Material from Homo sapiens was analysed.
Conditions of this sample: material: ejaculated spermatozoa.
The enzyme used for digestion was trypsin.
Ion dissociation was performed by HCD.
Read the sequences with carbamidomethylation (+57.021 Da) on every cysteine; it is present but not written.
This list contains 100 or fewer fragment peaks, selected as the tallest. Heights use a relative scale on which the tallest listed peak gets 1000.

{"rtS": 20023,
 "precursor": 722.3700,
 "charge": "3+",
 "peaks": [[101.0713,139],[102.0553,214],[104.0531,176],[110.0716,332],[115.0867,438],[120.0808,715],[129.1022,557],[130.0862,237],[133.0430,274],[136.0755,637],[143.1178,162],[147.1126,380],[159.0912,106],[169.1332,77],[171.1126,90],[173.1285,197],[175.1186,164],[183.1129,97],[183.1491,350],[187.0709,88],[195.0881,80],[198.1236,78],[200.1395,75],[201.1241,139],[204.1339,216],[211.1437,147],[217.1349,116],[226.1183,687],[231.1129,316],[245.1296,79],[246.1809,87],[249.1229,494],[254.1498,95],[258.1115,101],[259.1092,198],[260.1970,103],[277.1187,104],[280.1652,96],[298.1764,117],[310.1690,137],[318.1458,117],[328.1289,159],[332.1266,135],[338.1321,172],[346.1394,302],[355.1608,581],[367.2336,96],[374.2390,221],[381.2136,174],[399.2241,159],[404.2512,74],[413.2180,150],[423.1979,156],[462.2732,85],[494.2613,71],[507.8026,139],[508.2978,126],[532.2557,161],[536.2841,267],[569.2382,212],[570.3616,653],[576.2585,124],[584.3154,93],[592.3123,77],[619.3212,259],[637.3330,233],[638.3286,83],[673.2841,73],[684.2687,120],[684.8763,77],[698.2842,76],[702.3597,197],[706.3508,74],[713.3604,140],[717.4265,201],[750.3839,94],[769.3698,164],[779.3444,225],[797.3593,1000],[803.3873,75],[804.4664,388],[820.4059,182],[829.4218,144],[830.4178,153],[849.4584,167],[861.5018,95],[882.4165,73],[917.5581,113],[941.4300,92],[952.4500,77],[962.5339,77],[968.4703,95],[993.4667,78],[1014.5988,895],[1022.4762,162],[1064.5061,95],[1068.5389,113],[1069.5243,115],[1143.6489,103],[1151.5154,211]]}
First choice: HGIDITCPQEPLSFPVGLGK, probability 90%
Mods: only the fixed ones
Calculated mass: 2164.0987 Da
Error: -4.8 ppm
Cleavages seen: 14 of 19
Organism: Homo sapiens
Explained peaks: 797.3593 b7, 1014.5988 y10, 120.0808 immonium F, 570.3616 y6, 355.1608 int. PQE, 129.1022 y1-H2O, 804.4664 y8, 147.1126 y1, 110.0716 immonium H, 133.0430 immonium C(cam), 536.2841 b5, 619.3212 b6-H2O, 130.0862 y1-NH3, 637.3330 b6, 779.3444 b7-H2O, 374.2390 y4, 204.1339 y2, 102.0553 immonium E, 1151.5154 b10, 717.4265 y7, 769.3698 a7, 1022.4762 b9, 399.2241 int. GIDI, 423.1979 b4, 101.0713 immonium Q, 507.8026 y10++, 310.1690 b6-H2O++, 576.2585 b10++, 298.1764 int. PLS, 917.5581 y9, 1143.6489 y11, 280.1652 int. PLS-H2O, 367.2336 int. PVGL, 254.1498 int. PVG, 195.0881 b2, 684.8763 y13++